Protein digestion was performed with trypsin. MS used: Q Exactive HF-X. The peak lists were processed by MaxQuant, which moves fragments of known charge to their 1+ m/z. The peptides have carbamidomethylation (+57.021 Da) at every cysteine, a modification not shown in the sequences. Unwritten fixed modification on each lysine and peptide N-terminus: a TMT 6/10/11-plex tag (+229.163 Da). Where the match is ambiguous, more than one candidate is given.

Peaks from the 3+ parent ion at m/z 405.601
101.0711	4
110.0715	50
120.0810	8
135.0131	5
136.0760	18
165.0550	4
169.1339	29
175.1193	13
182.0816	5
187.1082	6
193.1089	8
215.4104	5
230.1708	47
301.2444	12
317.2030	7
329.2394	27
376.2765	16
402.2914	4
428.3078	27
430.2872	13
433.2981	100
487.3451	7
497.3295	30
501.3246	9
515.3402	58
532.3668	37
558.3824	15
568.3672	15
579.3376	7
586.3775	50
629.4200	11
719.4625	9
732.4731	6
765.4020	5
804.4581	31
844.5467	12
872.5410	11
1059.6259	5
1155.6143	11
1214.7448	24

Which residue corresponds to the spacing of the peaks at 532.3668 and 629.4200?
The gap comes to 97.0532. The residue that fits is proline (P), residue mass 97.0528.

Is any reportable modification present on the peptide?
None.

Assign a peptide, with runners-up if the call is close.
1) VVSAPVGK (prob. 99%)

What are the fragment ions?
433.2981 → y2
515.3402 → b3
586.3775 → b4
230.1708 → intact tag
532.3668 → y3
497.3295 → b3-H2O
329.2394 → b1
428.3078 → b2
376.2765 → y1
568.3672 → b4-H2O
558.3824 → a4
301.2444 → a1
629.4200 → y4
487.3451 → a3
187.1082 → internal VS